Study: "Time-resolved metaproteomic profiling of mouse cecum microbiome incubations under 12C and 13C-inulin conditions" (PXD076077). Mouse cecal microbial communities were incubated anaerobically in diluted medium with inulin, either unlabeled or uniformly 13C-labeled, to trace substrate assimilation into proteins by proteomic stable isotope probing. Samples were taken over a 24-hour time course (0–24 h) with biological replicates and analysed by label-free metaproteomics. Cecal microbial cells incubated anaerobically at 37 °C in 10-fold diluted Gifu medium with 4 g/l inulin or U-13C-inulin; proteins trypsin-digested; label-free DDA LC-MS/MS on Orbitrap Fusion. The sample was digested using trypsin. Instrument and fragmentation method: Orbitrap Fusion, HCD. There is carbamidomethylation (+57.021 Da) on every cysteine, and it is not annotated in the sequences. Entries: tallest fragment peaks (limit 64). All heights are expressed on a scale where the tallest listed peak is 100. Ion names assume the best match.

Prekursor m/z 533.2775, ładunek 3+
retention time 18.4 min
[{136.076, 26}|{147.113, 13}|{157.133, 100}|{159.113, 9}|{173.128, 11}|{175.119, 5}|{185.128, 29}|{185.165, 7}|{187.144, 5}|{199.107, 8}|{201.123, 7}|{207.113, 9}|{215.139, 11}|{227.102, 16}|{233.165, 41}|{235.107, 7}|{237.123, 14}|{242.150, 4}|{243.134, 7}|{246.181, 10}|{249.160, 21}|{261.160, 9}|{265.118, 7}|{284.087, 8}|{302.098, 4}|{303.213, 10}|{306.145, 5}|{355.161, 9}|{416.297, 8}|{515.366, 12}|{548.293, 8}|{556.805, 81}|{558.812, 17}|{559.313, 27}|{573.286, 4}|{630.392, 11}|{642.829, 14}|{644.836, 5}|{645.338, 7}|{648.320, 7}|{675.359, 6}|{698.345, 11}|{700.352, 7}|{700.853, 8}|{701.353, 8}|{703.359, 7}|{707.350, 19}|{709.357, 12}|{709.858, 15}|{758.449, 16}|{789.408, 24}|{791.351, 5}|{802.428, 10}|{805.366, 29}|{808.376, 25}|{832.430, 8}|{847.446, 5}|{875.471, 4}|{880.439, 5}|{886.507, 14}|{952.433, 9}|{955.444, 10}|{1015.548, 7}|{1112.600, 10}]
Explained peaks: y1 +K (147.113), y2 +R (303.213), y3 +I (416.297), y4 +V (515.366), y5 +D (630.392), y6 +Q (758.449), y7 +Q (886.507), y8 +E (1015.548), y9 +P (1112.600), y9^2 (556.805), y11^2 +GD (642.829), y12^2 +E (707.350), b2 +AL (185.128), y9-NH3^2 (548.293), y12-H2O^2 (698.345), a2 (157.133), int PE-CO (199.107), int LE-CO (215.139), int PE (227.102), int LE (243.134), int EGD-H2O (284.087), int EGD (302.098), int PEQ (355.161)
Best candidate: ALEGDPEQQDVIRK
Confidence: very strong, 99%
Other candidates: nothing close
PTMs: none; Molecular formula: C67H112N20O25; Monoisotopic mass: 1596.8107 Da; Explained intensity: 48%; Precursor neutral mass: 1596.811 Da